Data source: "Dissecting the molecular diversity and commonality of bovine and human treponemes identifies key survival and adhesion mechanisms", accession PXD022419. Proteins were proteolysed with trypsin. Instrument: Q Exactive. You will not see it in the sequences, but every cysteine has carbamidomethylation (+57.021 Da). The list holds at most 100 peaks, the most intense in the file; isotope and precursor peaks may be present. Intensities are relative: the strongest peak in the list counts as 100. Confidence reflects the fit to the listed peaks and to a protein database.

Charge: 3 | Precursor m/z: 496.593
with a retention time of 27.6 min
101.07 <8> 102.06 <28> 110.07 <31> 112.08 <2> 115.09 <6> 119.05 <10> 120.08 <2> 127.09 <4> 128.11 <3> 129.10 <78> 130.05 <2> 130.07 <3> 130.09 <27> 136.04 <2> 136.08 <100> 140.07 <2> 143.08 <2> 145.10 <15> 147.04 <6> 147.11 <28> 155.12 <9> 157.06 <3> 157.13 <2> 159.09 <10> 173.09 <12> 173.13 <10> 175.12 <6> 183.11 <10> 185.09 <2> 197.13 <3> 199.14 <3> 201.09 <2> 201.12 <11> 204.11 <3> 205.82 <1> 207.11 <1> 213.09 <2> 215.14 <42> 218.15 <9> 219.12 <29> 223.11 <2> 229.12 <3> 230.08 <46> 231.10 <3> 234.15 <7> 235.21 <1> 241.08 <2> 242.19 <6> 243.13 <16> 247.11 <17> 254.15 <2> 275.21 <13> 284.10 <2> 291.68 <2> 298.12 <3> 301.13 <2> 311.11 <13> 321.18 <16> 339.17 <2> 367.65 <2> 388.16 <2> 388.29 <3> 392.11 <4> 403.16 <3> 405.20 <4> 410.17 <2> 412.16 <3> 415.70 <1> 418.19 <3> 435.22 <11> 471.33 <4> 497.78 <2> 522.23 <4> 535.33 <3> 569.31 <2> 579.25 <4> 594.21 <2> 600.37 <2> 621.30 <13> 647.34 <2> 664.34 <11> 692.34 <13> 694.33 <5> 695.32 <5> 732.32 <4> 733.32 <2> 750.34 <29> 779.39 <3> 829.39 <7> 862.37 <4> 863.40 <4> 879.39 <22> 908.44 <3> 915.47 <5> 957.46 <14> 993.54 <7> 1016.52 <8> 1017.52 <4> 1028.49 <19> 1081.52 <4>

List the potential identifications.
RYSDGLHQAIEAK
Assignment confidence: firm
Other candidates: nothing close

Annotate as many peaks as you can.
- 101.07: imm Q
- 102.06: imm E
- 110.07: imm H
- 129.10: y1-H2O
- 130.09: y1-NH3
- 136.08: imm Y
- 147.11: y1
- 201.12: y2-NH3
- 204.11: b3(2+)
- 218.15: y2
- 522.23: b4
- 579.25: b5
- 664.34: a6
- 692.34: b6
- 829.39: b7
- 957.46: b8
- 1028.49: b9

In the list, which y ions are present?
y1 and y2.

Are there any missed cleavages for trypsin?
After R1; 1 in total.